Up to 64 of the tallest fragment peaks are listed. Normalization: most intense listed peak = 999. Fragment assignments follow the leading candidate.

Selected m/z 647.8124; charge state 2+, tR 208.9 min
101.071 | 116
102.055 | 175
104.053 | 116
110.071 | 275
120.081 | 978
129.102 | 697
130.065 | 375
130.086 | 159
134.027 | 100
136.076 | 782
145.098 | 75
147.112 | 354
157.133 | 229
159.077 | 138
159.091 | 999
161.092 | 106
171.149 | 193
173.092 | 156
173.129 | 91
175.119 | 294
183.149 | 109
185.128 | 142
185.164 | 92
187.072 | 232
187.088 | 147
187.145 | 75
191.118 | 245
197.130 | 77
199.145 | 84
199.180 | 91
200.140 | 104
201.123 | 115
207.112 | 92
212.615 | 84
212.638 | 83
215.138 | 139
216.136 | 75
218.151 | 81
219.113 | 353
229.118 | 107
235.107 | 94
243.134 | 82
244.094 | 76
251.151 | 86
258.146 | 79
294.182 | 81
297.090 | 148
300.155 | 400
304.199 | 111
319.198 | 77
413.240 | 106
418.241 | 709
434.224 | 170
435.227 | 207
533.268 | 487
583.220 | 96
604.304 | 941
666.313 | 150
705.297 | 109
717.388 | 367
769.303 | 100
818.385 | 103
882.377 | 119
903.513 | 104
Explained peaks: {"101.07": "imm. Q", "104.05": "imm. M", "129.10": "y1-H2O", "130.09": "y1-NH3", "147.11": "y1", "159.08": "a2", "159.09": "imm. W", "187.07": "b2", "300.16": "b3", "413.24": "b4", "583.22": "y4", "705.30": "y5-CH4SO", "769.30": "y5", "818.39": "y6-CH4SO", "882.38": "y6"}
Best hit: DALLLWC[Carboxymethyl]QM[Oxidation]K
Reliability: 99%
PTMs: carboxymethylation on C7 and oxidation on M9 | Calculated mass: 1293.6097 Da | Precursor error: +0.4 ppm | Share of listed intensity explained: 28% | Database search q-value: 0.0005

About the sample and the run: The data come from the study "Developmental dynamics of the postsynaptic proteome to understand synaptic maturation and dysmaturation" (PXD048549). Species in the dataset: Callithrix jacchus and Mus musculus. Sample conditions: health: normal; time: adult; extract: postsynaptic density fraction. Proteolytic enzyme: trypsin. For these measurements the instrument was Q Exactive HF-X and fragmentation was done by HCD.